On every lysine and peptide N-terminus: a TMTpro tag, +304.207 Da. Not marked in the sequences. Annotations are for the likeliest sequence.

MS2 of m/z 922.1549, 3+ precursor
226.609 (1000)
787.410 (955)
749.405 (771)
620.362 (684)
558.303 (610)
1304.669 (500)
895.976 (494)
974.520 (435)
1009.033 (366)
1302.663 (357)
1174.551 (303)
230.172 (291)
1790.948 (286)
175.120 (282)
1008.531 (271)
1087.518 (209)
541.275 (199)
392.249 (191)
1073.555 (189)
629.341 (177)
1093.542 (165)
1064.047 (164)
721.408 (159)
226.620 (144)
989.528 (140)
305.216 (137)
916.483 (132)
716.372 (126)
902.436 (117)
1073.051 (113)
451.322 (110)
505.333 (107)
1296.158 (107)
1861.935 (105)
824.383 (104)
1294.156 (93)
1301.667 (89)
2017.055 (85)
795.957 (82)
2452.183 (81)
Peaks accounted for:
175.120 y_1
558.303 y_5
629.341 y_6
716.372 y_7
787.410 y_8
902.436 y_9
1087.518 y_11
1174.551 y_12
1790.948 y_15
895.976 y_15²⁺
1008.531 y_17²⁺
1073.051 y_18²⁺
392.249 b_1
505.333 b_2
620.362 b_3
749.405 b_4
974.520 b_6
795.957 b_9²⁺
989.528 b_13²⁺
541.275 y_5-NH3
1064.047 y_18-H2O²⁺
721.408 a_4
916.483 precursor-NH3³⁺
305.216 tag ion
1009.033 y_17²⁺ isotope
1073.555 y_18²⁺ isotope
Call: SLDEPQPSKSGQDASAPGTQR (confidence 99%)
Modified residues: only the fixed ones
Molecular formula: C103[13C]14H192N30[15N]4O42
Calculated mass: 2763.4284 Da
Bond coverage: 13 of 20
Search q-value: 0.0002
From protein: DNA polymerase lambda (Poll, Q9QXE2)
Taxon: Mus musculus
Observed mass: 2763.443 Da

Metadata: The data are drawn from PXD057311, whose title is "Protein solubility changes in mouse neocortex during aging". This one is from Mus musculus. Protease for the digest: trypsin. Spectra were recorded on Orbitrap Exploris 480 using HCD fragmentation.